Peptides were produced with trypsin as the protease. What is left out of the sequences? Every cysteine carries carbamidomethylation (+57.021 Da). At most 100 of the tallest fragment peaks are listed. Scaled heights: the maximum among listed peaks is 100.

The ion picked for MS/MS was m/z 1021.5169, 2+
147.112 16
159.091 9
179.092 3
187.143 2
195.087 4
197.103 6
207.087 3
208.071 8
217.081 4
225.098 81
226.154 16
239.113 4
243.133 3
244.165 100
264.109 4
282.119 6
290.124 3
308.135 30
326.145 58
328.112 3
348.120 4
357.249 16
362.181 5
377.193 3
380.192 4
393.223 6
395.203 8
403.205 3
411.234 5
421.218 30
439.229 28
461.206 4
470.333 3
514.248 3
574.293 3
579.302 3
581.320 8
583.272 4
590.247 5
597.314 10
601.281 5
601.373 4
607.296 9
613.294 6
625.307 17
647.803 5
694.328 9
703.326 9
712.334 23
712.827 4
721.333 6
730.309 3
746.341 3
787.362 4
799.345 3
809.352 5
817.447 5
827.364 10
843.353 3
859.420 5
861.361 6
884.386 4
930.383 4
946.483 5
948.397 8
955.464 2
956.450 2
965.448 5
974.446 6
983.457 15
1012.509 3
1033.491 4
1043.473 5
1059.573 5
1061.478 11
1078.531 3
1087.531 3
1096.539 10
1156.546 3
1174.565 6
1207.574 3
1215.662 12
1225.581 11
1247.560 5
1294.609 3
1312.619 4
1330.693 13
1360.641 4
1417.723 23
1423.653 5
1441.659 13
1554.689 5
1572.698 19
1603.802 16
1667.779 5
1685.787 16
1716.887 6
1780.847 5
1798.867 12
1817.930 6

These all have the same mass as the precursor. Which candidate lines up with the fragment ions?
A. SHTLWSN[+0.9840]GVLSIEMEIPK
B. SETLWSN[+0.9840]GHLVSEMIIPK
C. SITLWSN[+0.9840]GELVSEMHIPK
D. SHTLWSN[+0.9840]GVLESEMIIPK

Selected: D, SHTLWSN[+0.9840]GVLESEMIIPK.

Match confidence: near certain, 99%
Identified fragments:
  147.112 y1+
  244.165 y2+
  357.249 y3+
  470.333 y4+
  601.373 y5+
  817.447 y7+
  946.483 y8+
  1059.573 y9+
  1215.662 y11+
  1330.693 y12+
  1417.723 y13+
  1603.802 y14+
  1716.887 y15+
  1817.930 y16+
  225.098 b2+
  326.145 b3+
  439.229 b4+
  625.307 b5+
  712.334 b6+
  827.364 b7+
  884.386 b8+
  983.457 b9+
  1096.539 b10+
  1225.581 b11+
  613.294 b11++
  1312.619 b12+
  1441.659 b13+
  721.333 b13++
  1572.698 b14+
  1685.787 b15+
  1798.867 b16+
  226.154 y2-H2O+
  207.087 b2-H2O+
  308.135 b3-H2O+
  421.218 b4-H2O+
  607.296 b5-H2O+
  694.328 b6-H2O+
  809.352 b7-H2O+
  965.448 b9-H2O+
  1078.531 b10-H2O+
  1207.574 b11-H2O+
  1294.609 b12-H2O+
  647.803 b12-H2O++
  1423.653 b13-H2O+
  1554.689 b14-H2O+
  1667.779 b15-H2O+
  1780.847 b16-H2O+
  197.103 a2+
  411.234 a4+
  597.314 a5+
  955.464 a9+
  1012.509 p-H2O++
  217.081 internal ES
  239.113 internal HT
  243.133 internal LE
  348.120 internal SEM
  461.206 internal SEMI
  159.091 imm. W